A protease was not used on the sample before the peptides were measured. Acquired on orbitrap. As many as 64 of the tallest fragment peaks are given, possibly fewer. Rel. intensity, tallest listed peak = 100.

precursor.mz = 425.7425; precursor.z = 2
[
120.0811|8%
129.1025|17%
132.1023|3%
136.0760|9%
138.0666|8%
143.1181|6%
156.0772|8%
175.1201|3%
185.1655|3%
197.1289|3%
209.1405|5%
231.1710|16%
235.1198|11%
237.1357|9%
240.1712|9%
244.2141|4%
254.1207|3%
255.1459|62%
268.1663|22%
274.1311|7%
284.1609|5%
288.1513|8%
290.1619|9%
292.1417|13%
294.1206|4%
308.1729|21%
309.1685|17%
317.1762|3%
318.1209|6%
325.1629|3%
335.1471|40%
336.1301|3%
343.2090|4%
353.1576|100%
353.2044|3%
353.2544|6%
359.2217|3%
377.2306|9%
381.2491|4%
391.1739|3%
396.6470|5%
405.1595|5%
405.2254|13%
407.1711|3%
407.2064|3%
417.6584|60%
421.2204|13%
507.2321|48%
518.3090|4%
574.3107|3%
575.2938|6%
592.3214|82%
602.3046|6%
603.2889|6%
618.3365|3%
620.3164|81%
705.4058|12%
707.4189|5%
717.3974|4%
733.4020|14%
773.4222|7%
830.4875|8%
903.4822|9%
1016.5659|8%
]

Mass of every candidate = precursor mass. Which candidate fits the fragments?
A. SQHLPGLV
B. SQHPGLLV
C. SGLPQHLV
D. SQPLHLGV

Answer: B

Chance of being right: 0.85
Peaks accounted for: 231.1710: y2 +LV, 353.1576: b3 +SQH, 507.2321: b5 +PG, 254.1207: b5++, 620.3164: b6 +L, 733.4020: b7 +L, 335.1471: b3-H2O, 336.1301: b3-NH3, 602.3046: b6-H2O, 603.2889: b6-NH3, 325.1629: a3, 592.3214: a6, 705.4058: a7, 268.1663: int. PGL, 292.1417: int. HPG, 381.2491: int. PGLL, 405.2254: int. HPGL